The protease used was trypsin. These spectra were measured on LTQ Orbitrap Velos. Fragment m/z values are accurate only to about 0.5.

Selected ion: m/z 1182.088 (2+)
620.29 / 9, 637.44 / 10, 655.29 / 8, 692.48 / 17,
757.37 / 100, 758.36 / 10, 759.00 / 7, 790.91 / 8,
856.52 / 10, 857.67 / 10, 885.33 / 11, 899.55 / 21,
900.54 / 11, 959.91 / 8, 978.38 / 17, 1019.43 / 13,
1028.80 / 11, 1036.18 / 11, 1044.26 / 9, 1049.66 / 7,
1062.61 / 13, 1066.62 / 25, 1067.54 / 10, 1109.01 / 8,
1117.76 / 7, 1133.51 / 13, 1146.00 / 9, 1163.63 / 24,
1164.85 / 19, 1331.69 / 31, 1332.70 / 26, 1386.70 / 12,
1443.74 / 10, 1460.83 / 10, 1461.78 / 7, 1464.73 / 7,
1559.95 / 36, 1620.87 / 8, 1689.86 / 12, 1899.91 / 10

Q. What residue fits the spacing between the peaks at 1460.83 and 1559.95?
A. The two peaks differ by 99.12; this matches valine (V), residue mass 99.07.

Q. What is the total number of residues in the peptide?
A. Its length is 21 residues.

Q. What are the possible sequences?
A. TETIETEVEPTPHPQPLSTEK
Assignment confidence: 0.99

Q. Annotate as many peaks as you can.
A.
- 899.55: y8
- 1133.51: y10 +PH
- 1331.69: y12 +PT
- 1460.83: y13 +E
- 1559.95: y14 +V
- 959.91: y17 2+ +ETE
- 1464.73: b13
- 1689.86: b15 +PQ
- 1899.91: b17 +PL
- 1109.01: b20 2+ +STE
- 1019.43: y9-NH3
- 1443.74: y13-NH3
- 885.33: b8-H2O
- 900.54: y8 isotope
- 1332.70: y12 isotope
- 1461.78: y13 isotope

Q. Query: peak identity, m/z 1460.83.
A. The ion observed at m/z 1460.83 is y13. It represents the last 13 residues (EPTPHPQPLSTEK), charge 1+.

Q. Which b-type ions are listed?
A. b13, b15, b17 and b20.